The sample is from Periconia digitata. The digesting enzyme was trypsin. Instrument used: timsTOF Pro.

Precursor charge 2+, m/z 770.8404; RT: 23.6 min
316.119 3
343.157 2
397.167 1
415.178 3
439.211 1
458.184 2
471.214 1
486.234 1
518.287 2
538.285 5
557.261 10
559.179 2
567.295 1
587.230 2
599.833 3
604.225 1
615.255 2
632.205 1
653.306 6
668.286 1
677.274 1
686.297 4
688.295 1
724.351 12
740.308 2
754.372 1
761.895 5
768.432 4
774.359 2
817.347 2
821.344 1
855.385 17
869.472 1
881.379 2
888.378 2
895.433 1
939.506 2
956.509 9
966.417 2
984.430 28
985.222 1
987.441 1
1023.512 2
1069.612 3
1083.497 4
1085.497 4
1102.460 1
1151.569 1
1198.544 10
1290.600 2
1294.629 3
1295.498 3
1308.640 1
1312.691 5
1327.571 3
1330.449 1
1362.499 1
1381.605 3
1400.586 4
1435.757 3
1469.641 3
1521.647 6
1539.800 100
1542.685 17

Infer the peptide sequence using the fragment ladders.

A precursor at m/z 770.8404 with charge 2+ means a neutral mass of 1539.666 Da.

y ions: C-terminus first, starting mass water plus a proton (19.018):
y(n) 439.211: +420.193 = a gap of unknown composition
y(n) 538.285: +99.074 = V
y(n) 653.306: +115.021 = D
y(n) 724.351: +71.045 = A
y(n) 855.385: +131.034 = M
y(n) 984.430: +129.045 = E
y(n) 1083.497: +99.067 = V
y(n) 1327.571: +244.074 = tentatively D + E, or M(+15.99) + P, order unknown
y(n) 1469.641: +142.070 = a mass that would fit A + A
From the last y ion to the whole peptide (MH+): 71.03 = A

b ladder from the N-terminus, baseline proton = 1.007:
b(n) 343.157: +342.150 = a gap of unknown composition
b(n) 458.184: +115.027 = D
b(n) 557.261: +99.077 = V
b(n) 686.297: +129.036 = E
b(n) 817.347: +131.050 = M
b(n) 888.378: +71.031 = A
b(n) 1102.460: +214.082 = tentatively D + V, order unknown
Step from the last b ion to MH+ less water: 420.20 = a gap of unknown composition

Between the cleavages of b 343.157 and y 1327.571, by the precursor mass: 129.05 = E

That gives A{142.070}EDVEMADV{420.193}; these steps do not settle the rest.

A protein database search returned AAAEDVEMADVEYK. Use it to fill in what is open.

The gap of 142.070 is AA, calculated 142.074.
The gap of 420.193 is EYK, calculated 420.201.
Calculated mass 1539.676 Da; observed 1539.666 Da.

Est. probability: 99%
Annotation: 439.211 [y(3) +EYK] | 538.285 [y(4) +V] | 653.306 [y(5) +D] | 724.351 [y(6) +A] | 855.385 [y(7) +M] | 984.430 [y(8) +E] | 1083.497 [y(9) +V] | 1198.544 [y(10) +D] | 1327.571 [y(11) +E] | 1469.641 [y(13) +AA] | 343.157 [b(4)] | 458.184 [b(5) +D] | 557.261 [b(6) +V] | 686.297 [b(7) +E] | 817.347 [b(8) +M] | 888.378 [b(9) +A] | 1102.460 [b(11) +DV] | 966.417 [y(8)-H2O] | 1381.605 [y(12)-NH3] | 668.286 [b(7)-H2O] | 415.178 [AEDV internal]